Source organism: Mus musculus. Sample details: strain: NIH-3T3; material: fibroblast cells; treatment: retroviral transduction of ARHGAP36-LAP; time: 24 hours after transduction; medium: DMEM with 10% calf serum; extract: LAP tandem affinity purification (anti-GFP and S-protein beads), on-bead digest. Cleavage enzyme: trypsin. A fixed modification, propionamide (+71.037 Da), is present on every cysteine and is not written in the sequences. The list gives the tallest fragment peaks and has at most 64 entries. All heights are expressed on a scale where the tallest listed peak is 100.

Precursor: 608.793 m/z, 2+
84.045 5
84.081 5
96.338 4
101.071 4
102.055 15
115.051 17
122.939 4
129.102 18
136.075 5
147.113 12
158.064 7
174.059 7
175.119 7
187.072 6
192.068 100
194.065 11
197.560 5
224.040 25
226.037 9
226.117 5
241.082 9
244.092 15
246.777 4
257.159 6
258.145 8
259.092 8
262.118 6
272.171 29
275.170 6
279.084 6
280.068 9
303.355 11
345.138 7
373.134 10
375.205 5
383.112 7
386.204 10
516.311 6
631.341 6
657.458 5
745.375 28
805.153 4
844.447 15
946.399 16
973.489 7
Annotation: imm E-H2O 84.045, imm K-NH3 84.081, imm Q 101.071, imm E 102.055, b2 115.051, y1-H2O 129.102, y1 147.113, b3 244.092, y2-H2O 257.159, y2-NH3 258.145, y2 275.170, a4 345.138, b4 373.134, y3-NH3 386.204, y4 516.311, y5 631.341, y6 745.375, y7 844.447, y8 973.489
Peptide: GGEEVNDLQQK [99%]
PTMs: none; Theoretical neutral mass: 1215.5731 Da; Matched intensity: 39%; Cleavages seen: 8 of 10; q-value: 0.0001; Precursor neutral mass: 1215.571 Da; Order taken from the database: L8-Q9